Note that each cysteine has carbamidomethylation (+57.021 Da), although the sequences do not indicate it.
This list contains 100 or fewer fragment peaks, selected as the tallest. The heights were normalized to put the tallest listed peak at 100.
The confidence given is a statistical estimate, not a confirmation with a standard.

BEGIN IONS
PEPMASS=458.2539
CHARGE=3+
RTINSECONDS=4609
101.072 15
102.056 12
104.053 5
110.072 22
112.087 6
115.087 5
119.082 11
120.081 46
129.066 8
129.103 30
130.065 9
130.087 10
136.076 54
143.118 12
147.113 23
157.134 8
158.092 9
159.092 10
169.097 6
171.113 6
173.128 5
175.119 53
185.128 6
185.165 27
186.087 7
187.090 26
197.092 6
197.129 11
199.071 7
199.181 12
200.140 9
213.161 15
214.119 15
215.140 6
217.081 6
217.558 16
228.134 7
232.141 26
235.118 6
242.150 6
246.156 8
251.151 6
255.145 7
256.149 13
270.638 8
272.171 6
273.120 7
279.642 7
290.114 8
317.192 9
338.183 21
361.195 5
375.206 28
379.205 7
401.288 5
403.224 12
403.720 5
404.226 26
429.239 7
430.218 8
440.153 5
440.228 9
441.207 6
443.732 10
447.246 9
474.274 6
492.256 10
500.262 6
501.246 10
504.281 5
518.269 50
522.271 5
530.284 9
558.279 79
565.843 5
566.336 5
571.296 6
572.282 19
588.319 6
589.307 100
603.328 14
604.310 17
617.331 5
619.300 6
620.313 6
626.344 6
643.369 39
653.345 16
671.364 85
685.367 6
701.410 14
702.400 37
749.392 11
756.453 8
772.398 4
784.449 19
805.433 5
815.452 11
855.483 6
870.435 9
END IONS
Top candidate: RWSQLLANSAAR - 99%
Theoretical neutral mass: 1371.7371 Da
Precursor error: +2.0 ppm
Backbone bonds with an ion: 9 of 11
Precursor neutral mass: 1371.740 Da
Stretches of unproven order: R1-S3
Interpreted peaks: y1 +R (175.12); y2 +A (246.16); y3 +A (317.19); y4 +S (404.23); y5 +N (518.27); y6 +A (589.31); b3 +RWS (430.22); b4 +Q (558.28); b4++ (279.64); b5 +L (671.36); b6 +L (784.45); b7 +A (855.48); y1-NH3 (158.09); y5-H2O (500.26); y5-NH3 (501.25); y6-H2O (571.30); y6-NH3 (572.28); y7-NH3 (685.37); b4-H2O++ (270.64); a4 (530.28); a5 (643.37); a6 (756.45); internal ANS (273.12); imm(Q) (101.07); imm(R-NH3) (112.09); imm(W) (159.09)

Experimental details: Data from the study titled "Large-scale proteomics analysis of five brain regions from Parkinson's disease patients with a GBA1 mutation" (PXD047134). Taxonomy: Homo sapiens. Conditions of this sample: material: brain tissue; clinical group: idiopathic Parkinson's disease. The enzyme used for digestion was trypsin. Note that the data were acquired on Q Exactive HF with HCD fragmentation.